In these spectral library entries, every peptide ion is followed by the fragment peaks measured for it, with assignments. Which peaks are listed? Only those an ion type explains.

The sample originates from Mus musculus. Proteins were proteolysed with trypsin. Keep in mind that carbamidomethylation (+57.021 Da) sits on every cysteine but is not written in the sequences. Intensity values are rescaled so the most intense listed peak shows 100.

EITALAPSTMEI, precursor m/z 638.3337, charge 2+
#1 243.138,6 [b2]
#2 326.168,10 [b3-H2O]
#3 392.190,15 [y3]
#4 397.210,18 [b4-H2O]
#5 528.306,6 [b5]
#6 580.271,5 [y5]
#7 677.327,100 [y6]
#8 748.362,41 [y7]
#9 861.454,12 [y8]
#10 932.486,6 [y9]
Est. probability: 90%

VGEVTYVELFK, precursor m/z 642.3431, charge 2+
#1 263.138,5 [internal YV]
#2 286.140,5 [b3]
#3 367.198,5 [b4-H2O]
#4 392.178,7 [internal YVE]
#5 486.250,6 [b5]
#6 518.295,5 [y4-H2O]
#7 536.311,8 [y4]
#8 635.377,34 [y5]
#9 649.324,4 [b6]
#10 798.438,49 [y6]
#11 899.482,100 [y7]
#12 998.546,10 [y8]
#13 1127.604,10 [y9]
#14 1184.615,15 [y10]
Est. probability: 99%